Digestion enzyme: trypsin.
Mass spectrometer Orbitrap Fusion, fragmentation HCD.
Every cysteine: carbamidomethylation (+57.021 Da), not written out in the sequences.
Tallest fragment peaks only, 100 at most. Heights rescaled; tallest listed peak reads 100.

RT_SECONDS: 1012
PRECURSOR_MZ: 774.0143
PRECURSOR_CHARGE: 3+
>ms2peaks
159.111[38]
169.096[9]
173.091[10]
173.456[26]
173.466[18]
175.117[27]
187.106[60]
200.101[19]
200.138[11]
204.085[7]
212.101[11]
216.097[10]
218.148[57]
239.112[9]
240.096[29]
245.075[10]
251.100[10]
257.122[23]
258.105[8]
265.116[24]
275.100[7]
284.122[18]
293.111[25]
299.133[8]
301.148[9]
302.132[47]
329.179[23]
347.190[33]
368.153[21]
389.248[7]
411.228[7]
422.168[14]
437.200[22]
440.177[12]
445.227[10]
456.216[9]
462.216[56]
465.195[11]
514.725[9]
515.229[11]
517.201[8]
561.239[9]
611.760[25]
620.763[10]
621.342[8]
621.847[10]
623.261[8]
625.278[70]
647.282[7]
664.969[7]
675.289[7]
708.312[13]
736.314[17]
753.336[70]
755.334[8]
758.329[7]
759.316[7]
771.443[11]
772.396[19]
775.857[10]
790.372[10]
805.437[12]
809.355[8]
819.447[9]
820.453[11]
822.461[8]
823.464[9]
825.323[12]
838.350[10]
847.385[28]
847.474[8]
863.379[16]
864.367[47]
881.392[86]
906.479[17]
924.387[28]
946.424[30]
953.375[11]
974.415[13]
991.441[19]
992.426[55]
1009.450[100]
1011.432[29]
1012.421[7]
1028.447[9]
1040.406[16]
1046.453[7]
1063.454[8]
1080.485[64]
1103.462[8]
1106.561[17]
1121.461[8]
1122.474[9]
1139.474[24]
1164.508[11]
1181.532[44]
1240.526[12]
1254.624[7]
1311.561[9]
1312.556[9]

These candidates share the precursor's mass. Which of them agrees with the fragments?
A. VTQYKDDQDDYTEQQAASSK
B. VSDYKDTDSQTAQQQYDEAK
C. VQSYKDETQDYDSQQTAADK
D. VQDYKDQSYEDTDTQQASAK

Final answer: B, VSDYKDTDSQTAQQQYDEAK. b and y ions matched to peaks: 1 for A, 20 for B, 0 for C and 1 for D.

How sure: 99%
Fragment ions: y8 = 1009.45, y7 = 881.39, y6 = 753.34, y5 = 625.28, y9 = 1080.49, b2 = 187.11, y2 = 218.15, y4 = 462.22, y8-NH3 = 992.43, y15 2+ = 864.37, b3 = 302.13, y10 = 1181.53, a2 = 159.11, y3 = 347.19, b8 = 924.39, b11-H2O 2+ = 611.76, b10 = 1139.47, int QQ = 257.12, y3-H2O = 329.18, a4 = 437.20, y8-H2O = 991.44, int AQ = 200.10, b3-H2O = 284.12, y6-NH3 = 736.31, y7-H2O = 863.38, b6 = 708.31, b11 = 1240.53, y2-H2O = 200.14, y10-NH3 = 1164.51, b4 = 465.20, int SQ = 216.10, b11 2+ = 620.76, int DE = 245.08, int TA = 173.09, b10-H2O isotope = 1122.47, b2-H2O = 169.10, b10-H2O 2+ = 561.24, int AQQQ = 456.22, b12 isotope = 1312.56, b12 = 1311.56, int QTA = 301.15, b7 = 809.36, b10-H2O = 1121.46, y9-NH3 = 1063.45, b12-H2O 2+ = 647.28